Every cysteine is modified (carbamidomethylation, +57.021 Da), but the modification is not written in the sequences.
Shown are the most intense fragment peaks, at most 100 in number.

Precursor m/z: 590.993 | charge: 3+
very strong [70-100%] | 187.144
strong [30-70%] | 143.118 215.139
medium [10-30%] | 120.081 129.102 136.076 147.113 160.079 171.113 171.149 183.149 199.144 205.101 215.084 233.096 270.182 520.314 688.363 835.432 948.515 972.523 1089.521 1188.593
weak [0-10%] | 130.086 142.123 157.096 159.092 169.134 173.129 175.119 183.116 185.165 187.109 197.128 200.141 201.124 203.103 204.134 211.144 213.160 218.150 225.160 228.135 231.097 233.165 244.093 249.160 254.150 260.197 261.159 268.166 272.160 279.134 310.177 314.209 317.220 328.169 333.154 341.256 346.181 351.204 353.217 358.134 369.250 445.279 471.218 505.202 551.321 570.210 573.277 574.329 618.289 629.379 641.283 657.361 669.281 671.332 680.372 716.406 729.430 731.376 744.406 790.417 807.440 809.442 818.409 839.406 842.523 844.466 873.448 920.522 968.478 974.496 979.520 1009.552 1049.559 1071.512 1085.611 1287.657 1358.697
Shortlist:
#1 TIVVAVVDTESHPLYK - 99%
Molecular formula: C81H131N19O25 | Explained intensity: 39% | Cleavages seen: 12 of 15 | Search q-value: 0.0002 | Measured neutral mass: 1769.957 Da | Order taken from the database: T1-I2, S11-H12, P13-L14
Peak labels: y1-H2O = 129.102, y1-NH3 = 130.086, imm Y = 136.076, y1 = 147.113, a2 = 187.144, b2-H2O = 197.128, b2 = 215.139, internal VVA = 270.182, y2 = 310.177, b3 = 314.209, internal VVAV = 369.250, y4 = 520.314, y12-NH3(2+) = 671.332, y6 = 744.406, y7 = 873.448, y8 = 974.496, b10-H2O = 1009.552, y9-H2O = 1071.512, y9 = 1089.521, y10 = 1188.593, y11 = 1287.657, y12 = 1358.697

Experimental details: Digest: trypsin. Spectra were recorded on Q Exactive HF using HCD fragmentation.